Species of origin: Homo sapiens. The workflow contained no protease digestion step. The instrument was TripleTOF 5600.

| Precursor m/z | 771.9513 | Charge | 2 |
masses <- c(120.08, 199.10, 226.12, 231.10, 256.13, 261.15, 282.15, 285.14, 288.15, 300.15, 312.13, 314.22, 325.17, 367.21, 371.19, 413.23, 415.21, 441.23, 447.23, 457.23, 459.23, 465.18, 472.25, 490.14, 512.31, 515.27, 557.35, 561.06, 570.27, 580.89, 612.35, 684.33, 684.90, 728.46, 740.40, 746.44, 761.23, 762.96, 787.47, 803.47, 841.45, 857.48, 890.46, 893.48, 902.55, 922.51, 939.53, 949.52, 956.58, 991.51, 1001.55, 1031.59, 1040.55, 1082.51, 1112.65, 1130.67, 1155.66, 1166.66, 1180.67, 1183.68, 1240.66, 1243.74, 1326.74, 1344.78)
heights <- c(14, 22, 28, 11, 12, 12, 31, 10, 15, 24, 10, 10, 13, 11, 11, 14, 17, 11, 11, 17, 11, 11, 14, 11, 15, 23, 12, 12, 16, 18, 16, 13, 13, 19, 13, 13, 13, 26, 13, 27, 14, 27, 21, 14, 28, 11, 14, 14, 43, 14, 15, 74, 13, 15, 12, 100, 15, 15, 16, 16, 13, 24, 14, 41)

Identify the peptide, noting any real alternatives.
TPTLVEVSRSLGKVG (prob. 0.99)

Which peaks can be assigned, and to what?
199.10 (b2) | 282.15 (b3-H2O) | 300.15 (b3) | 413.23 (b4) | 472.25 (int EVSR) | 512.31 (b5) | 684.90 (b13^2+) | 803.47 (y8) | 902.55 (y9) | 1031.59 (y10) | 1112.65 (y11-H2O) | 1130.67 (y11) | 1166.66 (b11-NH3) | 1183.68 (b11) | 1243.74 (y12) | 1344.78 (y13)

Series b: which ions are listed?
b2, b3, b4, b5, b11 and b13.

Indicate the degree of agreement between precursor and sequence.
m/z calculated: 771.9461. Resulting error: +6.7 ppm.

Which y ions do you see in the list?
y8, y9, y10, y11, y12 and y13.